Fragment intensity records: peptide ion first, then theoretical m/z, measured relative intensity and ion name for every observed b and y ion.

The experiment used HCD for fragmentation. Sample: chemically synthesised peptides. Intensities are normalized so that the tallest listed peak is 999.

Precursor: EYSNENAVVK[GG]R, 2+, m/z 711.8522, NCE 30
175.119(300) = y1
293.113(170) = b2
417.257(480) = y2
516.325(889) = y3
615.394(799) = y4
686.431(739) = y5
800.474(999) = y6
929.516(480) = y7
1043.559(340) = y8
1130.591(589) = y9

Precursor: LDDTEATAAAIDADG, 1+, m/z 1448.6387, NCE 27
645.273(300) = b6
746.320(290) = b7
804.373(160) = y9
817.357(539) = b8
888.395(769) = b9
959.432(999) = b10
1072.516(460) = b11

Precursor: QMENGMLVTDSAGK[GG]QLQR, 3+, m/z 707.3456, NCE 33
175.119(290) = y1
260.106(80) = b2
303.178(270) = y2
389.149(60) = b3
393.733(100) = y5²⁺
416.262(220) = y3
422.243(100) = y6²⁺
457.762(100) = y7²⁺
501.278(130) = y8²⁺
544.320(410) = y4
558.791(90) = y9²⁺
560.213(50) = b5
609.315(130) = y10²⁺
658.849(80) = y11²⁺
691.254(70) = b6
715.392(50) = y12²⁺
786.458(190) = y5
804.338(100) = b7
809.422(40) = y14²⁺
843.480(939) = y6
866.444(30) = y15²⁺
903.406(30) = b8
914.517(450) = y7
1001.549(609) = y8
1116.576(509) = y9
1217.623(999) = y10
1316.692(320) = y11
1429.776(90) = y12

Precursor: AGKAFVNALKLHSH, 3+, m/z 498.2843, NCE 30
110.071(736) = imm H
129.066(105) = b2
156.077(999) = y1
243.109(473) = y2
257.161(210) = b3
311.177(105) = y5²⁺
328.198(263) = b4
367.719(158) = y6²⁺
380.168(210) = y3
403.238(105) = y7²⁺
460.259(158) = y8²⁺
493.252(368) = y4
509.793(263) = y9²⁺
574.335(315) = b6
583.327(526) = y10²⁺
618.846(946) = y11²⁺
621.347(526) = y5
625.872(105) = b12²⁺
669.388(210) = b13²⁺
688.378(158) = b7
711.404(210) = y13²⁺
734.431(210) = y6
759.415(263) = b8
872.499(105) = b9
919.511(210) = y8

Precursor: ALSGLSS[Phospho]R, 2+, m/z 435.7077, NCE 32
175.119(999) = y1
185.128(839) = b2
271.620(40) = y4²⁺
272.160(70) = b3
329.182(40) = b4
342.117(20) = y2
343.647(30) = y6²⁺
429.149(70) = y3
542.233(60) = y4
599.255(240) = y5
686.287(709) = y6

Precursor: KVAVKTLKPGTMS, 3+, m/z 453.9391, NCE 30
106.050(999) = y1
228.171(225) = b2
237.090(300) = y2
299.208(175) = b3
314.213(75) = b6²⁺
370.755(25) = b7²⁺
398.276(400) = b4
417.723(50) = y8²⁺
434.803(75) = b8²⁺
481.771(150) = y9²⁺
492.212(750) = y5
511.840(50) = b10²⁺
526.371(375) = b5
531.305(50) = y10²⁺
562.364(425) = b11²⁺
566.823(250) = y11²⁺
616.358(375) = y12²⁺
620.307(400) = y6
627.419(25) = b6
627.884(225) = b12²⁺
733.391(300) = y7
740.503(100) = b7
834.439(275) = y8
868.598(50) = b8
962.534(75) = y9

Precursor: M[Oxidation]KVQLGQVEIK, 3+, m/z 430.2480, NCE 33
147.113(819) = y1
188.107(20) = b3²⁺
244.658(50) = y4²⁺
252.136(50) = b4²⁺
260.197(969) = y2
276.138(260) = b2
308.687(20) = y5²⁺
337.189(80) = b6²⁺
375.206(290) = b3
389.239(380) = y3
401.218(30) = b7²⁺
450.752(20) = b8²⁺
488.308(769) = y4
503.265(490) = b4
571.351(90) = y10²⁺
616.366(320) = y5
673.388(999) = y6
786.472(130) = y7
801.429(50) = b7

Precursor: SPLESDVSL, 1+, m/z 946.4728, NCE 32
185.092(330) = b2
219.134(50) = y2
298.176(480) = b3
427.219(809) = b4
514.251(210) = b5
629.278(999) = b6
728.346(270) = b7
815.378(60) = b8
859.441(80) = y8

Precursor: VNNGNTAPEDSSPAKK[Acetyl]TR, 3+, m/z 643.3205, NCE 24
214.119(340) = b2
328.162(70) = b3
371.732(40) = y6²⁺
385.183(40) = b4
415.248(10) = y7²⁺
446.272(10) = y3
458.764(90) = y8²⁺
499.226(40) = b5
516.278(30) = y9²⁺
600.274(20) = b6
629.325(879) = y11²⁺
664.844(500) = y12²⁺
671.311(20) = b7
715.368(390) = y13²⁺
742.457(30) = y6
772.389(270) = y14²⁺
800.900(509) = y15²⁺
857.921(999) = y16²⁺
914.943(150) = y17²⁺
916.521(10) = y8
1257.643(50) = y11

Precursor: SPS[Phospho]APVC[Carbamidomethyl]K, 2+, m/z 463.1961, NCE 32
147.113(340) = y1
185.092(729) = b2
252.136(450) = y4²⁺
307.143(889) = y2
406.212(130) = y3
419.680(899) = y7²⁺
423.128(40) = b4
503.265(999) = y4
574.302(310) = y5
741.300(170) = y6

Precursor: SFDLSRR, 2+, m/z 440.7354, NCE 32
175.119(410) = y1
235.108(240) = b2
266.172(999) = y4²⁺
323.685(150) = y5²⁺
331.220(20) = y2
350.135(250) = b3
397.219(200) = y6²⁺
418.252(90) = y3
463.219(10) = b4
531.336(60) = y4
646.363(140) = y5
706.352(100) = b6